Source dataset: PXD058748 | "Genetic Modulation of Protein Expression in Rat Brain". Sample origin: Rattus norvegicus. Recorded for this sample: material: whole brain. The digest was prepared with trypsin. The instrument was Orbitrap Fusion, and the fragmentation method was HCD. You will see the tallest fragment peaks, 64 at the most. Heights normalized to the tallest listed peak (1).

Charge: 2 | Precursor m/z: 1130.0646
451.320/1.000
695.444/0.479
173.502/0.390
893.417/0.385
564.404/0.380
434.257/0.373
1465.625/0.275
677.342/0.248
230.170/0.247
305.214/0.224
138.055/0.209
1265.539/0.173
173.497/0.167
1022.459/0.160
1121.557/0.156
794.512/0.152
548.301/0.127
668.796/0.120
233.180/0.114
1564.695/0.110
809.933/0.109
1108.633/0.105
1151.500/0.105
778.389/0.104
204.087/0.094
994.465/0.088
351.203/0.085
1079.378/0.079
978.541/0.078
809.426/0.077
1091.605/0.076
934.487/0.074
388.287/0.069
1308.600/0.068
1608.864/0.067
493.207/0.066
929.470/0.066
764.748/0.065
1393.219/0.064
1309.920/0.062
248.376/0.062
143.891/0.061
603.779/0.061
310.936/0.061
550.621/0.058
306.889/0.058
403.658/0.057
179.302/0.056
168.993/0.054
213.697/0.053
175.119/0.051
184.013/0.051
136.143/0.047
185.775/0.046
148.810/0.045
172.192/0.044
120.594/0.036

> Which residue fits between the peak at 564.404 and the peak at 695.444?
The peaks are 131.040 apart, matching methionine (M) with residue mass 131.040.

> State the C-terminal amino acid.
K, lysine.

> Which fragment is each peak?
451.320 → y1
564.404 → y2
695.444 → y3
794.512 → y4
1108.633 → y7
434.257 → b1
548.301 → b2
677.342 → b3
778.389 → b4
893.417 → b5
1022.459 → b6
1151.500 → b7
1265.539 → b8
1465.625 → b10
1564.695 → b11
1091.605 → y7-17
994.465 → a6
1121.557 → p-17^2+
305.214 → tag ion

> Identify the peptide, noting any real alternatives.
(+304.21)-ENETDEENAEVMIK(+304.21) - 0.99